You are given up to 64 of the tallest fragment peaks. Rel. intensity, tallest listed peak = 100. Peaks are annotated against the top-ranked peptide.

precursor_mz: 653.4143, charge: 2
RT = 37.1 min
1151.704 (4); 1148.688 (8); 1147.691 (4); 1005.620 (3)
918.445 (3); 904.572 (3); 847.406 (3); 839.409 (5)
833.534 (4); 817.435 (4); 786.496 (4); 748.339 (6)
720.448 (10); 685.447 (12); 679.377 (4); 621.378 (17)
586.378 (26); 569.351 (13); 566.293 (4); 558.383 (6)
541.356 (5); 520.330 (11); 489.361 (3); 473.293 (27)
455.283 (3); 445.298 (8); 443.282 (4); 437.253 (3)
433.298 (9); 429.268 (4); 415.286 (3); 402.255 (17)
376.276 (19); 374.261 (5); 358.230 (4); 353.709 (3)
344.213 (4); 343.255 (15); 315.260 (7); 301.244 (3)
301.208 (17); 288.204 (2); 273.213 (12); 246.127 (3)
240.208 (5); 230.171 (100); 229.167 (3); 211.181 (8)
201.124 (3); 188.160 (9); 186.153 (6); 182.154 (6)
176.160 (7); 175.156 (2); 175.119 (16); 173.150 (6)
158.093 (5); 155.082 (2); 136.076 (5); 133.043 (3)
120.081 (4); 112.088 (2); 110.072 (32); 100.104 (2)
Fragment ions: {"230.171": "whole tag", "473.293": "b3", "586.378": "b4", "376.276": "y1", "621.378": "y4", "402.255": "b2", "301.208": "b1", "273.213": "a1", "685.447": "b5", "520.330": "y3", "720.448": "y5", "433.298": "y2", "445.298": "a3", "558.383": "a4", "374.261": "a2", "833.534": "y6", "786.496": "b6", "904.572": "y7", "455.283": "b3-H2O", "415.286": "y2-H2O", "1005.620": "y8"}
Rank 1: [+229.1629]-ATALVTSGK[+229.1629] (0.99)
Modifications: a TMT 6/10/11-plex tag on the N-terminus and a TMT 6/10/11-plex tag on K9; Mass error: +5.4 ppm; Intensity explained: 57%; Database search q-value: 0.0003; Species: Mus musculus; Precursor neutral mass: 1304.814 Da; Residues whose order the peaks leave open: none

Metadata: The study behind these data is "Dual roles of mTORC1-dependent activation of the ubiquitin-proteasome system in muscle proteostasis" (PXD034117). The sample was prepared from Mus musculus. The sample: material: skeletal muscle. Digestion: trypsin. For these measurements the instrument was Q Exactive HF.